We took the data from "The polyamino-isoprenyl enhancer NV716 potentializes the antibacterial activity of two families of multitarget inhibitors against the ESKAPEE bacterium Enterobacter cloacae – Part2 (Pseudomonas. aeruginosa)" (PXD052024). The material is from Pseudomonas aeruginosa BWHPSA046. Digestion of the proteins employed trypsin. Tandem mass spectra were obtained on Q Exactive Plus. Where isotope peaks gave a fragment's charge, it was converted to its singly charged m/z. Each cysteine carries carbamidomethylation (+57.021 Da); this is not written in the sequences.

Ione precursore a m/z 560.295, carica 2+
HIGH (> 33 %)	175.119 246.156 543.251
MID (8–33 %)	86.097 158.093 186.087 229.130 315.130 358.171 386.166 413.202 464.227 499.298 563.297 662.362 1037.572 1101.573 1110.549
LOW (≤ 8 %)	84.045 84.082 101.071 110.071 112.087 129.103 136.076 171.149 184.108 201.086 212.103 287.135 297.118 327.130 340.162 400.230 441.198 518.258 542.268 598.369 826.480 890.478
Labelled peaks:
175.119	y1
246.156	y2
464.227	y4
563.297	y5
662.362	y6
890.478	y8
158.093	y1-NH3
229.130	y2-NH3
400.230	y4-CH4SO
499.298	y5-CH4SO
598.369	y6-CH4SO
826.480	y8-CH4SO
212.103	b2-H2O
327.130	b3-H2O
441.198	b4-NH3
101.071	a1
84.045	immonium Q-NH3
86.097	immonium L/I
112.087	immonium R-NH3
Call: QTDLVVAM[+15.9949]AR
Certainty: high, 99%
Lower-ranked matches: n/a
Mods: oxidation on M8
Molecular formula: C46H82N14O16S
Bond coverage: 6 of 9
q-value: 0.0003
Protein's organism: Pseudomonas aeruginosa
Observed mass: 1118.575 Da